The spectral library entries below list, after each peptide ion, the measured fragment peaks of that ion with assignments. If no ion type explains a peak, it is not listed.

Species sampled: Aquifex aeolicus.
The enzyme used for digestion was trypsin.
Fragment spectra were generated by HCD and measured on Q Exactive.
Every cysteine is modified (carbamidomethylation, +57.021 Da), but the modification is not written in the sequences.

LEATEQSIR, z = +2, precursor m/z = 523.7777
[804.421, 100] y7
[215.139, 52] a2
[243.134, 42] b2
[733.382, 30] y6
[933.463, 23] y8
[632.336, 15] y5
[503.294, 12] y4
[375.232, 10] y3
[175.119, 9] y1
[786.412, 8] y7-H2O
[915.458, 7] y8-H2O
[393.710, 6] y7-H2O^2
[173.092, 5] internal AT
[314.171, 4] b3
[288.203, 3] y2
[367.197, 2] y6^2
Probability: 99%